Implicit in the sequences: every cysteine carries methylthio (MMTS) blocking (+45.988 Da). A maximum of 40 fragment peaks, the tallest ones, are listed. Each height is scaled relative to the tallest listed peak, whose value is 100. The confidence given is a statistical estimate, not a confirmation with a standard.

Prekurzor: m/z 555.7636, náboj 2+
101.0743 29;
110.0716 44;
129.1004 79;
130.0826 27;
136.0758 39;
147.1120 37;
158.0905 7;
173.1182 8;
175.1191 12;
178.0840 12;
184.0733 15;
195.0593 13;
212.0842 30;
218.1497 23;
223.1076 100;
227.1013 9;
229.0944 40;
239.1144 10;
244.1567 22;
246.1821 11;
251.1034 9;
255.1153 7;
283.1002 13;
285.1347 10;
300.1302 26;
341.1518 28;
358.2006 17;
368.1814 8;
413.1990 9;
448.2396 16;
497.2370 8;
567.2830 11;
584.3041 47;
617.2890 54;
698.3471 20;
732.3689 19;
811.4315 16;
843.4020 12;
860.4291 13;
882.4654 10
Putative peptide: SYQFHTEAK (confidence 0.99)
PTMs: none | Formula: C50H71N13O16 | Calculated monoisotopic mass: 1109.5142 Da | Precursor mass error: -1.4 ppm | Explained intensity: 35% | Measured neutral mass: 1109.513 Da
Peak labels:
101.0743 29 <n/a>;
110.0716 44 <immonium H>;
129.1004 79 <n/a>;
130.0826 27 <n/a>;
136.0758 39 <immonium Y>;
147.1120 37 <y1+>;
158.0905 7 <n/a>;
173.1182 8 <n/a>;
175.1191 12 <n/a>;
178.0840 12 <n/a>;
184.0733 15 <n/a>;
195.0593 13 <n/a>;
212.0842 30 <n/a>;
218.1497 23 <y2+>;
223.1076 100 <a2+>;
227.1013 9 <n/a>;
229.0944 40 <n/a>;
239.1144 10 <n/a>;
244.1567 22 <n/a>;
246.1821 11 <n/a>;
251.1034 9 <b2+>;
255.1153 7 <n/a>;
283.1002 13 <n/a>;
285.1347 10 <n/a>;
300.1302 26 <n/a>;
341.1518 28 <n/a>;
358.2006 17 <n/a>;
368.1814 8 <n/a>;
413.1990 9 <n/a>;
448.2396 16 <y4+>;
497.2370 8 <n/a>;
567.2830 11 <y5-H2O+>;
584.3041 47 <n/a>;
617.2890 54 <n/a>;
698.3471 20 <n/a>;
732.3689 19 <y6+>;
811.4315 16 <n/a>;
843.4020 12 <y7-NH3+>;
860.4291 13 <y7+>;
882.4654 10 <n/a>
Probably mixed in: NNALNPENPK (2+), giving b2+ 229.0944 | b3+ 300.1302 | y5+ 584.3041 | y6+ 698.3471 | y7+ 811.4315 | y8+ 882.4654

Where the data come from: Species: Campylobacter jejuni subsp. jejuni 81116. Experimental condition: strain: 81116; genome: CP000814; material: cells; extract: periplasmic proteins (osmotic shock, TCA precipitation); medium: BHI with 5% fetal bovine serum; time: 16-18 h; setting: microaerobic, 37 °C. Cleaved with trypsin. Data were collected on Q Exactive.